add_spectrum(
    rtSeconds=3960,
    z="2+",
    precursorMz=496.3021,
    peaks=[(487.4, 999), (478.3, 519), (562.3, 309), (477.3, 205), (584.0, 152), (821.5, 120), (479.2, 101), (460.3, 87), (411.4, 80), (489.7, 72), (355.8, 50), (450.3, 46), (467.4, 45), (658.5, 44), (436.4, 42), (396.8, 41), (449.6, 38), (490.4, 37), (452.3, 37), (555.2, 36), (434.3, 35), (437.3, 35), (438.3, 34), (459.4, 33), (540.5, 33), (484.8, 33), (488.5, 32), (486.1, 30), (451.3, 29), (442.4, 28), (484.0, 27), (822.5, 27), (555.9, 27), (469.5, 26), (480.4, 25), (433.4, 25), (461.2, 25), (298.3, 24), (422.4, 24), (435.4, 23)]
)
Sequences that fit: {"AVYGSILLR": 0.80, "something unlisted": 0.20}
Neutral mass: 990.590 Da
Peaks accounted for: 411.4 y7++ | 460.3 b5-H2O | 461.2 b5-H2O M+1 | 478.3 b5 | 479.2 b5 M+1 | 487.4 p-H2O++ | 658.5 y6 | 821.5 y7 | 822.5 y7 M+1

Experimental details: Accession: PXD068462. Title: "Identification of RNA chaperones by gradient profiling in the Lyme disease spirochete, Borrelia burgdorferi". Taxonomy: Borreliella burgdorferi. Conditions of this sample: run type: fraction series; strain: B31-5A4; material: cell lysate; medium: BSK-II medium; extract: glycerol gradient 10-40% fraction; fraction: fraction 7. enzyme=trypsin. Acquisition: CID on LTQ Orbitrap Velos. MS2 resolution: low (0.5 m/z tolerance).